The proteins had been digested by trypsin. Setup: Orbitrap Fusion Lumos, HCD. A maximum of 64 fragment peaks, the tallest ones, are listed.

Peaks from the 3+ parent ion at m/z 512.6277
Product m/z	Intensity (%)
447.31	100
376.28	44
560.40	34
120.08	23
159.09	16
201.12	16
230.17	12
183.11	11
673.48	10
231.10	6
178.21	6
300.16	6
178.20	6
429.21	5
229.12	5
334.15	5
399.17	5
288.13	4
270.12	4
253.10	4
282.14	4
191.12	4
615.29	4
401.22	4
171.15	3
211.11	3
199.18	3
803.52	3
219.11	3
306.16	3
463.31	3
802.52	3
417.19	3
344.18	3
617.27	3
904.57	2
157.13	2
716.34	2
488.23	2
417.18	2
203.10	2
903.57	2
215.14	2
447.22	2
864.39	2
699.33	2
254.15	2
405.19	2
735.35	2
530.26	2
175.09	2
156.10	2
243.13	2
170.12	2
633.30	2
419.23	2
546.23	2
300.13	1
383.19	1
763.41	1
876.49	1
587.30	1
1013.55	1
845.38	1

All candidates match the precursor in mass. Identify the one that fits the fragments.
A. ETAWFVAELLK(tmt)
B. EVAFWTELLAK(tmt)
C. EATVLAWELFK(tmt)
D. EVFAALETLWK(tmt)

Candidate B, EVAFWTELLAK(tmt).

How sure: confident
Peaks accounted for: 447.31 is y2; 376.28 is y1; 560.40 is y3; 120.08 is immonium F; 159.09 is immonium W; 201.12 is a2; 230.17 is intact tag; 673.48 is y4; 231.10 is TE internal; 300.16 is b3; 429.21 is b4-18; 229.12 is b2; 334.15 is FW internal; 399.17 is WTE-18 internal; 288.13 is WT internal; 270.12 is WT-18 internal; 282.14 is b3-18; 191.12 is AF-28 internal; 615.29 is b5-18; 211.11 is b2-18; 219.11 is AF internal; 306.16 is FW-28 internal; 802.52 is y5; 344.18 is TEL internal; 716.34 is b6-18; 417.18 is WTE internal; 203.10 is TE-28 internal; 903.57 is y6; 215.14 is EL-28 internal; 447.22 is b4; 405.19 is AFW internal; 530.26 is WTEL internal; 243.13 is EL internal; 633.30 is b5; 419.23 is a4; 845.38 is b7-18